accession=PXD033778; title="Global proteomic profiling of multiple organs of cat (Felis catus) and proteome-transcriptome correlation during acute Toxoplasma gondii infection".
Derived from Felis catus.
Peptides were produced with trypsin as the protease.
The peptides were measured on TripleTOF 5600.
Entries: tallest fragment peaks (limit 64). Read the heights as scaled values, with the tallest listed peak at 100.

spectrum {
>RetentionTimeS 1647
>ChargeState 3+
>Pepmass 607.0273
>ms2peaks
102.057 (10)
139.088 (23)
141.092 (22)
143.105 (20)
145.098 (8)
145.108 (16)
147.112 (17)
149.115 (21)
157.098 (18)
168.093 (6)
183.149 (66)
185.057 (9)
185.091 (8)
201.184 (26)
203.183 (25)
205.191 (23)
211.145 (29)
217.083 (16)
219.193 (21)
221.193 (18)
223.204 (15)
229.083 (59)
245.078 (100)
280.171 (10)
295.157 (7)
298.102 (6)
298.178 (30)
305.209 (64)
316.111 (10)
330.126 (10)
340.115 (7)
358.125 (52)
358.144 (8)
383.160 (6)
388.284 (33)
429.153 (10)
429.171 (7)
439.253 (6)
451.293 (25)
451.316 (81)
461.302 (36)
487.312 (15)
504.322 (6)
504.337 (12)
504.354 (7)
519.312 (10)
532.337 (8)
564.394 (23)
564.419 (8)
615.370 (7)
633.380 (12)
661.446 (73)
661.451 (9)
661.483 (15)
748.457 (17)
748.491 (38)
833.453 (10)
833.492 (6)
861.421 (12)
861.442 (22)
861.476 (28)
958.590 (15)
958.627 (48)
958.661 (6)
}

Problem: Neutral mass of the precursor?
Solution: From (m/z − 1.00728) × 3 we get 1818.060 Da.

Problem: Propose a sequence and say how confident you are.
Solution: [+42.0106]-ADEAK[+304.2054]PISPLK[+304.2054], almost certain

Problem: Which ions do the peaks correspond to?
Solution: 451.316 -> y1, 564.394 -> y2, 661.451 -> y3, 748.491 -> y4, 958.627 -> y6, 229.083 -> b2, 358.125 -> b3, 429.153 -> b4, 861.476 -> b5, 340.115 -> b3-H2O, 330.126 -> a3, 298.178 -> internal PIS, 102.057 -> immonium E